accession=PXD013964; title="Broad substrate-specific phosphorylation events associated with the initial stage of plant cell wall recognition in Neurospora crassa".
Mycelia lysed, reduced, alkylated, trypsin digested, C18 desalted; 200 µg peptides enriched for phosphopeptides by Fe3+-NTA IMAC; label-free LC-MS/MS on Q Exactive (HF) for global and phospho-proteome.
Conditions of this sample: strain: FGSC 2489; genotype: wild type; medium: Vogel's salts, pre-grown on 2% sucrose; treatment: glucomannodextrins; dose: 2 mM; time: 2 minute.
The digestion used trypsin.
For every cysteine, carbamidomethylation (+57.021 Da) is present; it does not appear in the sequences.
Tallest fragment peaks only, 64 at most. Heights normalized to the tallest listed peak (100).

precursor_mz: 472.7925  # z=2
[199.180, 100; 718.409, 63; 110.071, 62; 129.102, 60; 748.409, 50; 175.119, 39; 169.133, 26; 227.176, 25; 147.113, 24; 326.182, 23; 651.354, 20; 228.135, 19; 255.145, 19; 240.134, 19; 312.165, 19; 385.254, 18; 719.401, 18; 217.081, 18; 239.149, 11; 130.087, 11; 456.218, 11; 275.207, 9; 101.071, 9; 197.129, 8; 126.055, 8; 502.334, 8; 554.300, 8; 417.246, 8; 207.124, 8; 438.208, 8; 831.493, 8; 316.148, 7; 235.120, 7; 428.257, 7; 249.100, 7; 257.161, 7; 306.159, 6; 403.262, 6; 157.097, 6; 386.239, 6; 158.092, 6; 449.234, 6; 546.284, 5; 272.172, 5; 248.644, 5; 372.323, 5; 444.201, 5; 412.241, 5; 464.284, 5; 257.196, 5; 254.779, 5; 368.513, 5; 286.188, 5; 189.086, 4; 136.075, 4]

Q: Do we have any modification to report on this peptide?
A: The answer is no.

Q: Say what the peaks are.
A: 147.113 y1 +K | 275.207 y2 +K | 403.262 y3 +Q | 502.334 y4 +V | 718.409 y6 +SE | 831.493 y7 +L | 227.176 b2 +LL | 129.102 y1-H2O | 130.087 y1-NH3 | 257.196 y2-H2O | 385.254 y3-H2O | 386.239 y3-NH3 | 199.180 a2 | 464.284 prec-NH3²⁺ | 316.148 internal SEV | 101.071 imm Q

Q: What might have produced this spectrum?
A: LLSEVQKK
Chance of being right: 0.99

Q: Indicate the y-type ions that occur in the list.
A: y1, y2, y3, y4, y6 and y7.

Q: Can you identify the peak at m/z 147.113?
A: The annotation at m/z 147.113 is y1, which stands for the last residue (K), charge 1+.

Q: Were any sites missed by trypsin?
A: Missed cleavage count: 1; located after K7.

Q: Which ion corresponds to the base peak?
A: The peak at m/z 199.180 is a2: the first 2 residues (LL), charge 1+, minus CO.